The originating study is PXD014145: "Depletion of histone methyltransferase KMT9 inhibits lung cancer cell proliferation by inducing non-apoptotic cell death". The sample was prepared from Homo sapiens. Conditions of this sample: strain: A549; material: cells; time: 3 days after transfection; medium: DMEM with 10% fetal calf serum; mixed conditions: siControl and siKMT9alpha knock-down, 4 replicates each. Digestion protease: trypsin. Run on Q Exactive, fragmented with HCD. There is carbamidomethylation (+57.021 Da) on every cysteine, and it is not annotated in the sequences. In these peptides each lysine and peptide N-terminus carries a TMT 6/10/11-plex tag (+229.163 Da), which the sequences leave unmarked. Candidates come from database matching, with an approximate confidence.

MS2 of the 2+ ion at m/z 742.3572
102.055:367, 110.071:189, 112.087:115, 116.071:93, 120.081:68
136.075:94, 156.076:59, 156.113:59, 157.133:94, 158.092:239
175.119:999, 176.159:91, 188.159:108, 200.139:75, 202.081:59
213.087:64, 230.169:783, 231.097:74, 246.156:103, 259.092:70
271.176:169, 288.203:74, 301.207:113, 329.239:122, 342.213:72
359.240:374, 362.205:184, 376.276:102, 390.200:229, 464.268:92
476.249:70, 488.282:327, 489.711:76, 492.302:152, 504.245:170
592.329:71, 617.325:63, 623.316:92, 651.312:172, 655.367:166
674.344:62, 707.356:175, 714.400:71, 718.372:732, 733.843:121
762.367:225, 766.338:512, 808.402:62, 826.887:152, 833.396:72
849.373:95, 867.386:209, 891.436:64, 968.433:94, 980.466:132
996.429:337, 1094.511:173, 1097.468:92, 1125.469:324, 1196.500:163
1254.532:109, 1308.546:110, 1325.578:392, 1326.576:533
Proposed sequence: CNFDTEEALR [99%]
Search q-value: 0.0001
Precursor neutral mass: 1482.700 Da
Order not shown by the fragments: none
Annotation: 175.119: y1; 230.169: tag ion; 718.372: y6; 766.338: b4; 359.240: y3; 102.055: imm. E; 996.429: b6; 488.282: y4; 1125.469: b7; 158.092: y1-NH3; 390.200: b1; 867.386: b5; 362.205: a1; 1094.511: y9; 651.312: b3; 504.245: b2; 271.176: y2-NH3; 1196.500: b8; 980.466: y8; 733.843: prec-NH3++; 112.087: imm. R-NH3; 849.373: b5-H2O; 968.433: a6; 623.316: a3; 1097.468: a7; 231.097: internal TE; 288.203: y2; 833.396: y7; 342.213: y3-NH3; 259.092: internal EE; 476.249: a2; 120.081: imm. F; 213.087: internal TE-H2O; 617.325: y5